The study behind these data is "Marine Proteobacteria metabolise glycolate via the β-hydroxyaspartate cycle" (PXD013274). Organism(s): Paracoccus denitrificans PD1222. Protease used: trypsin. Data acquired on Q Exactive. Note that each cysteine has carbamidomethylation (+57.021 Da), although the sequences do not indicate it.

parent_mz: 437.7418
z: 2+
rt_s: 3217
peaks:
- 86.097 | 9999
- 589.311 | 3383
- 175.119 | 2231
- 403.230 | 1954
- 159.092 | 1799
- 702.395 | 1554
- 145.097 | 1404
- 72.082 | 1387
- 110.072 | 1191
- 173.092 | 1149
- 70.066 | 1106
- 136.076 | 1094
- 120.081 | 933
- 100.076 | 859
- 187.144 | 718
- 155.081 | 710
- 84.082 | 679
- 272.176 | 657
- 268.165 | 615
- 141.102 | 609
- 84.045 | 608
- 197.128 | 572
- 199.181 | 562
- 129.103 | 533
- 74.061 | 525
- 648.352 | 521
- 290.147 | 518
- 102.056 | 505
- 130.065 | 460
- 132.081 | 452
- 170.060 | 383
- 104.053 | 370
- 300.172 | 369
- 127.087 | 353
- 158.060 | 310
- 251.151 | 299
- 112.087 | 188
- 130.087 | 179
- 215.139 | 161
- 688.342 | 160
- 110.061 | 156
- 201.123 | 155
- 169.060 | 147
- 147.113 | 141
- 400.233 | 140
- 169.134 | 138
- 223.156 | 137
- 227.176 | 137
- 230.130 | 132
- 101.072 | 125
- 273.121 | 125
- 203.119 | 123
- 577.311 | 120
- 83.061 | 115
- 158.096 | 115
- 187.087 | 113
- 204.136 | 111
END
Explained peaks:
  175.12 y1+ +R
  290.15 y2+ +D
  403.23 y3+ +I
  589.31 y4+ +W
  702.40 y5+ +L
  173.09 b2+ +AT
  273.12 y2-NH3+
  155.08 b2-H2O+
  268.17 b3-H2O+
  145.10 a2+
  187.14 int(TL-CO)
  197.13 int(TL-H2O)
  215.14 int(TL)
  272.18 int(LW-CO)
  300.17 int(LW)
  74.06 imm. T
  86.10 imm. L/I
  112.09 imm. R-NH3
  159.09 imm. W
Proposed sequence: ATLWIDR
Certainty: high
PTMs: none
Elemental formula: C40H63N11O11
Calculated monoisotopic mass: 873.4709 Da
Mass error: -2.1 ppm
Bond coverage: 5 of 6
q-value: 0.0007
Protein: ABC transporter related protein (Pden_3652, A1B875)
Residues: 185-191
Organism: Paracoccus denitrificans
Observed mass: 873.469 Da
Stretches of unproven order: A1-T2